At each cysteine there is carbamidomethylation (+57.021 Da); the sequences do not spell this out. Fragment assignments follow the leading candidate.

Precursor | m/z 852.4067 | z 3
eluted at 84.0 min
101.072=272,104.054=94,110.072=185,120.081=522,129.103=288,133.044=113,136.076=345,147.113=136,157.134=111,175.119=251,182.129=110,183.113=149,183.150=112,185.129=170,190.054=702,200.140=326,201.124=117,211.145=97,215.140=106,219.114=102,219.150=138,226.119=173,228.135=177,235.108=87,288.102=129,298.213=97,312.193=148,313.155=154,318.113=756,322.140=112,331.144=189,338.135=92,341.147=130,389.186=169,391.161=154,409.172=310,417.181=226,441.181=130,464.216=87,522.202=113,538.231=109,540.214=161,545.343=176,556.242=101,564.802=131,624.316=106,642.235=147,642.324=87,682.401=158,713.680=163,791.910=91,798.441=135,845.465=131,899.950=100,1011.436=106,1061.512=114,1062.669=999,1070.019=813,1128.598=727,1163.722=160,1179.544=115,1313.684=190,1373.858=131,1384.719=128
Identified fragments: immonium Q at 101.072; immonium M at 104.054; immonium H at 110.072; immonium Y at 136.076; internal-LA-CO at 157.134; y1+ at 175.119; internal-LS-H2O at 183.113; internal-LA at 185.129; b1+ at 190.054; internal-QV-CO at 200.140; internal-LS at 201.124; internal-PQ at 226.119; internal-QV at 228.135; b2+ at 318.113; internal-PQD at 341.147; a3+ at 389.186; b3+ at 417.181; y5+ at 545.343; y9++ at 564.802; internal-PQDGED at 642.235; y6+ at 682.401; y19+++ at 713.680; y7+ at 845.465; y16++ at 899.950; y19-NH3++ at 1061.512; y19++ at 1070.019; y9+ at 1128.598; y11+ at 1313.684; y12+ at 1384.719
Best match: (ac)-M(ox)QVPQDGEDLAGQPWYHGLLSR
Certainty: 0.99
Other possibilities: none found
Modified residues: acetylation on the N-terminus and oxidation on M1 | Formula: C112H167N31O36S | Precursor error: +2.8 ppm | Matched intensity: 56% | Bonds covered: 11 of 21 | From protein: SH2 domain-containing protein 3A (SH2D3A, Q9BRG2) | Protein positions: 1-22 | Species: Homo sapiens | Residues whose order the peaks leave open: P4-D6, G7-L10, G12-Q13, P14-W15, G18-S21

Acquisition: Sample from Homo sapiens. Recorded for this sample: material: bladder tissue; method: LC-MS/MS, Q Exactive HF. The peptides result from digestion with trypsin. For these spectra the fragmentation method was HCD.